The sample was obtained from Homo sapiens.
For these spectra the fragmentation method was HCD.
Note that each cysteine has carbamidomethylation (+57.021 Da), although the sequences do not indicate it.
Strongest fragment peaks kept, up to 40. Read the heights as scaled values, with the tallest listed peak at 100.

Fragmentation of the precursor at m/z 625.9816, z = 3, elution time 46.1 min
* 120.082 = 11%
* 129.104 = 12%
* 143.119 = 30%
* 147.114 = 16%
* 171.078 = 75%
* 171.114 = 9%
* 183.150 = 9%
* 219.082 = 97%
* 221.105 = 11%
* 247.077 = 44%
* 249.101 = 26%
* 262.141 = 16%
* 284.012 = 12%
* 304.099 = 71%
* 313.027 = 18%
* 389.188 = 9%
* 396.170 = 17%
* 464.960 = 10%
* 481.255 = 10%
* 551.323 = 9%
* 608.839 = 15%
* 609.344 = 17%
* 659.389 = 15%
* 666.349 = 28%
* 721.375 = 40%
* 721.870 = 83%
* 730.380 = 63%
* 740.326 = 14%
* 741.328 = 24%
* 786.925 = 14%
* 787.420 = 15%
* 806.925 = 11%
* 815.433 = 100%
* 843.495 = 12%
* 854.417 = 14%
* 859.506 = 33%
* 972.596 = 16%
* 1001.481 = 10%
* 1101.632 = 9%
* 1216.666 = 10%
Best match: DMGIQDDELSLRALQAT
P(correct): 0.99
Molecular formula: C77H130N22O30S
Bond coverage: 9 of 16
Protein match: Ubiquitin-like protein 7 (UBL7, Q96S82)
Organism: Homo sapiens
Measured neutral mass: 1874.923 Da
Assigned peaks:
143.12: internal GI-CO
171.11: internal GI
219.08: a2
247.08: b2
304.10: b3
551.32: y10++
608.84: y11++
609.34: y11++ isotope
659.39: y6
666.35: y12++
721.38: y13-H2O++
721.87: y13-NH3++
730.38: y13++
786.93: y14++
806.93: y15-NH3++
815.43: y15++
859.51: y8
972.60: y9
1101.63: y10
1216.67: y11